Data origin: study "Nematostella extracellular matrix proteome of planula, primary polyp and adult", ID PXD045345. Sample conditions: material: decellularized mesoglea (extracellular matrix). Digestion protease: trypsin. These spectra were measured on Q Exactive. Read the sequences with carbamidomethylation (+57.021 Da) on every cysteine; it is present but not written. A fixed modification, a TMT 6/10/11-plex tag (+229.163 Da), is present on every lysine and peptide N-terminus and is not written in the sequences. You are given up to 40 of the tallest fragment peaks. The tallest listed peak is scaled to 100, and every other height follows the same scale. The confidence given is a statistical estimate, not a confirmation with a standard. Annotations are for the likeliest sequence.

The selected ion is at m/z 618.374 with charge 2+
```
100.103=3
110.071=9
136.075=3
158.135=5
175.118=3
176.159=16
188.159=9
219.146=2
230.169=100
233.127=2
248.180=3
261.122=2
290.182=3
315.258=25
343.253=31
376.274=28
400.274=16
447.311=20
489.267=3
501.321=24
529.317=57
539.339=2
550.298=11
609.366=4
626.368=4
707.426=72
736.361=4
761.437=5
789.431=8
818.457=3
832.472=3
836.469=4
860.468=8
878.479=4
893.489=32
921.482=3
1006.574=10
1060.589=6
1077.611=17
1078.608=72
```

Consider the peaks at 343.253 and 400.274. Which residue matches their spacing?
Gap 57.021: glycine (G), residue mass 57.021.

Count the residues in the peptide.
Length: 7 residues.

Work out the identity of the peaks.
y1+ 376.274
y2+ 447.311
y4+ 707.426
y5+ 836.469
y6+ 893.489
b1+ 343.253
b2+ 400.274
b3+ 529.317
b4+ 626.368
b5+ 789.431
b6+ 860.468
y5-H2O+ 818.457
a1+ 315.258
a3+ 501.321
a5+ 761.437
a6+ 832.472
parent-H2O++ 609.366
internal-PY-CO 233.127
internal-PY 261.122
Imm-Y 136.075
intact tag 230.169

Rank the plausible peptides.
LGEPYAK
ID confidence: very strong
Next best: none found